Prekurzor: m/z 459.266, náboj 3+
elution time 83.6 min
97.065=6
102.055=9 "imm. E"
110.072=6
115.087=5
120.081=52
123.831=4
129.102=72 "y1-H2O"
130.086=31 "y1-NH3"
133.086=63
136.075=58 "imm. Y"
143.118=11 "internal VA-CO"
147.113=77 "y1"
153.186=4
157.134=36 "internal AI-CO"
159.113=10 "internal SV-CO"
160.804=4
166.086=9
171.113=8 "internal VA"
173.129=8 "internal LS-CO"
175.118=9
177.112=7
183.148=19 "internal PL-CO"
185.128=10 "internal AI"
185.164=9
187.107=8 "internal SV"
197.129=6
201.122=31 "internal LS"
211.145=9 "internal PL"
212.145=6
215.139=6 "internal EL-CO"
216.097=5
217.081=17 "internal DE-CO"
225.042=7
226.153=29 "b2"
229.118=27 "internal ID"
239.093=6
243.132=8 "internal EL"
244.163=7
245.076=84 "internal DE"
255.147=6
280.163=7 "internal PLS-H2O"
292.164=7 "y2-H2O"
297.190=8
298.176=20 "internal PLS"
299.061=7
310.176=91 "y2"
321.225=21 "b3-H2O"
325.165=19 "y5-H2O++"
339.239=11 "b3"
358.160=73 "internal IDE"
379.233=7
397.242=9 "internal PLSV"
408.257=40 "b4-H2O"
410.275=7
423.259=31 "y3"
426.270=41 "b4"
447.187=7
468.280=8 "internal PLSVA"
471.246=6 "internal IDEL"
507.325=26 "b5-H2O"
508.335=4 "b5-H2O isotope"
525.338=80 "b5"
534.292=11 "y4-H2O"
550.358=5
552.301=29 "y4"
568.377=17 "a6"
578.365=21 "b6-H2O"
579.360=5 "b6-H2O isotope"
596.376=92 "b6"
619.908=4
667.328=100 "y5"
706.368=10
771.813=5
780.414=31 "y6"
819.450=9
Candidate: KPLSVAIDELYK
How sure: very high, 99%
Mods: none
Elemental formula: C64H106N14O19
Monoisotopic mass: 1374.7759 Da
Intensity explained: 83%
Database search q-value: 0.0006
Precursor neutral mass: 1374.776 Da

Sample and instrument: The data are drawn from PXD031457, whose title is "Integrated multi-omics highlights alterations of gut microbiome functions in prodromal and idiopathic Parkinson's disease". Sample details: organism: human gut metagenome; material: feces. The digestion used trypsin. The peptides were measured on Q Exactive HF.